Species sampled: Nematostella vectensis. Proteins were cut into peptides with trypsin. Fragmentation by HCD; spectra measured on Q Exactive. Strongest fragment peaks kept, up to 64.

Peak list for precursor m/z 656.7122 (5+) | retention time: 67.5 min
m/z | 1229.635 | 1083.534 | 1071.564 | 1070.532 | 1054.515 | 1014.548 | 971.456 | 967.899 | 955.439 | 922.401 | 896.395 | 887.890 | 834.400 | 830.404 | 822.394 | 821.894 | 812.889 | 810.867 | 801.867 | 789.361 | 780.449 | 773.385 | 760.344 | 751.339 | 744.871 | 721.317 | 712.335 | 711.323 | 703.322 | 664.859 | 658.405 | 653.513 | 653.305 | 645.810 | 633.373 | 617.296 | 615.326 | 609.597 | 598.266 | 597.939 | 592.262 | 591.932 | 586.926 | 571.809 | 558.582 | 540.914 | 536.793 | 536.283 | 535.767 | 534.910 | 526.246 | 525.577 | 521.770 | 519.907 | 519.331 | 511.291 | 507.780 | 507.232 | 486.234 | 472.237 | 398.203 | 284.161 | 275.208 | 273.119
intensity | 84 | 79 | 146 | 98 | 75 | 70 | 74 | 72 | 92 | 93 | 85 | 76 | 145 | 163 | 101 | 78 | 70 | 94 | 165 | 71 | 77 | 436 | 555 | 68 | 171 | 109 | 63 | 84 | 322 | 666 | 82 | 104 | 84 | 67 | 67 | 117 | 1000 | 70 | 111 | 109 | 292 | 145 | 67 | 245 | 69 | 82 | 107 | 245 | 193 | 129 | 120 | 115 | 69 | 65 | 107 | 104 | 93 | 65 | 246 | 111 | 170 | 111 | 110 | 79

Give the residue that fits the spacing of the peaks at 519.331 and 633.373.
Observed 114.042, residue mass 114.043, matched to asparagine (N).

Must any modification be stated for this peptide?
The answer is yes: carbamidomethylation on C18.

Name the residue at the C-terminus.
That is lysine (K).

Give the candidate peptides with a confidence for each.
AGNHGFHIHVYGDNTNGC[Carbamidomethyl]VSAGPHFNPFKK
Conf.: 99%

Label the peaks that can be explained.
y11++ at 615.33; y12++ at 664.86; b14++ at 760.34; y14++ at 773.39; b13++ at 703.32; b9++ at 486.23; y9++ at 536.28; y10++ at 571.81; b10++ at 535.77; y13++ at 744.87; b15-H2O++ at 801.87; y15++ at 830.40; y9+ at 1071.56; b8+ at 834.40; b11++ at 617.30; y2+ at 275.21; b17+++ at 597.94; b7+ at 721.32; y4+ at 519.33; y15-NH3++ iso1 at 822.39; b10+ at 1070.53; b15++ at 810.87; y8++ at 507.78; b17++ at 896.40; parent-NH3^5 at 653.31; y11+ at 1229.64; b15+++ at 540.91; internal TNG at 273.12; y15-NH3++ at 821.89; y6+ at 780.45; b17-NH3++ at 887.89; b9+ at 971.46; b18-NH3++ at 967.90; y8+ at 1014.55; b14-H2O++ at 751.34; y5+ at 633.37; b12++ at 645.81; b14+++ at 507.23